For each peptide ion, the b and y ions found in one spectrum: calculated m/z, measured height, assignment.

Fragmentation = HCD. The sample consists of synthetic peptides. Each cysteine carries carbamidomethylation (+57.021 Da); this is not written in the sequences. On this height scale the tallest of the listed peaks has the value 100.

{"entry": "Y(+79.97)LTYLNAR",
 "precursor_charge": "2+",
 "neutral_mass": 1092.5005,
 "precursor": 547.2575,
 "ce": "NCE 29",
 "mz": [737.394, 636.346, 473.283, 360.199, 357.121, 458.169, 246.156, 175.119, 850.478, 318.677],
 "intensity": [100, 54, 39, 25, 20, 20, 6, 5, 3, 1],
 "ann": ["y6", "y5", "y4", "y3", "b2", "b3", "y2", "y1", "y7", "y5²⁺"]}

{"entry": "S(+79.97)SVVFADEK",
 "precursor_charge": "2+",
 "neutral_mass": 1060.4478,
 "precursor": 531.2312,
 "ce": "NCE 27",
 "mz": [708.356, 609.288, 354.106, 276.155, 462.219, 807.425, 391.182, 894.457, 147.113, 404.216, 255.038, 354.682, 453.174],
 "intensity": [100, 54, 22, 21, 15, 10, 6, 6, 4, 3, 2, 2, 2],
 "ann": ["y6", "y5", "b3", "y2", "y4", "y7", "y3", "y8", "y1", "y7²⁺", "b2", "y6²⁺", "b4"]}

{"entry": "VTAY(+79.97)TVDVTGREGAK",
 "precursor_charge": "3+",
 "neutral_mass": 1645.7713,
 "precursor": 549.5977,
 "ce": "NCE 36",
 "mz": [932.480, 718.384, 817.453, 617.337, 688.316, 566.801, 723.835, 201.123, 1031.548, 1132.596, 147.113, 774.359, 409.230, 466.743, 516.278, 275.171, 515.190, 138.089, 359.696, 1375.625, 218.150, 404.214, 616.238, 830.333, 560.315],
 "intensity": [100, 98, 54, 40, 34, 32, 32, 31, 28, 26, 22, 17, 16, 15, 14, 12, 8, 7, 6, 5, 4, 4, 4, 4, 2],
 "ann": ["y9", "y7", "y8", "y6", "y12²⁺", "y11²⁺", "y13²⁺", "b2", "y10", "y11", "y1", "y14²⁺", "y8²⁺", "y9²⁺", "y10²⁺", "y3", "b4", "y3²⁺", "y7²⁺", "y12", "y2", "y4", "b5", "b7", "y5"]}

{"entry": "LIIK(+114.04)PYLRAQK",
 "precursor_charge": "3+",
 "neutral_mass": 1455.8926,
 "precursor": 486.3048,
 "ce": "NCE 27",
 "mz": [615.870, 875.510, 559.327, 672.411, 227.175, 438.259, 502.310, 615.394, 778.457, 147.113, 340.259, 582.397, 1117.648],
 "intensity": [100, 74, 41, 21, 20, 17, 3, 3, 3, 2, 1, 1, 1],
 "ann": ["y9²⁺", "y7", "y8²⁺", "y10²⁺", "b2", "y7²⁺", "y4", "y5", "y6", "y1", "b3", "b4", "y8"]}

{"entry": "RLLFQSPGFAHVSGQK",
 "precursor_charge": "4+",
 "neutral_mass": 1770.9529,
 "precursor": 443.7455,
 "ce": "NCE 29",
 "mz": [514.270, 383.277, 530.345, 658.404, 343.182, 465.743, 557.786, 419.225, 147.113, 655.352, 726.389, 518.293, 930.479, 270.192, 437.233, 745.436, 328.180, 332.193, 873.458, 329.705, 372.193, 373.221, 677.375, 1027.532, 265.676, 275.171, 363.698, 559.311],
 "intensity": [100, 91, 68, 39, 28, 28, 28, 26, 24, 20, 19, 17, 14, 11, 10, 10, 6, 6, 6, 4, 4, 4, 3, 3, 2, 2, 2, 2],
 "ann": ["y10²⁺", "b3", "b4", "b5", "y10³⁺", "y9²⁺", "y11²⁺", "y4", "y1", "y6", "y7", "y5", "y9", "b2", "y8²⁺", "b6", "y6²⁺", "y3", "y8", "b5²⁺", "y11³⁺", "b6²⁺", "b12²⁺", "y10", "b4²⁺", "y2", "y7²⁺", "b10²⁺"]}

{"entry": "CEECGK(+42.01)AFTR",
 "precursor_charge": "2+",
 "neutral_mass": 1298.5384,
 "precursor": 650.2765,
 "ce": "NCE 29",
 "mz": [1010.472, 881.430, 290.081, 721.399, 494.272, 419.123, 423.235, 175.119, 276.167, 664.378, 1139.515],
 "intensity": [100, 64, 50, 49, 46, 32, 23, 20, 10, 8, 6],
 "ann": ["y8", "y7", "b2", "y6", "y4", "b3", "y3", "y1", "y2", "y5", "y9"]}

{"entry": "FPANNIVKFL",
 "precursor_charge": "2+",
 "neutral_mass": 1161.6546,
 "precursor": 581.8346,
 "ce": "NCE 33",
 "mz": [279.170, 508.300, 407.265, 442.753, 657.336, 756.404, 245.128, 544.251, 918.541, 506.334, 884.499, 516.287, 847.504, 1015.594, 316.166, 132.102, 430.208, 733.461, 619.418, 1031.567],
 "intensity": [100, 71, 64, 49, 44, 39, 36, 27, 27, 25, 25, 17, 14, 12, 11, 10, 10, 6, 5, 2],
 "ann": ["y2", "y9²⁺", "y3", "b8²⁺", "b6", "b7", "b2", "b5", "y8", "y4", "b8", "b9²⁺", "y7", "y9", "b3", "y1", "b4", "y6", "y5", "b9"]}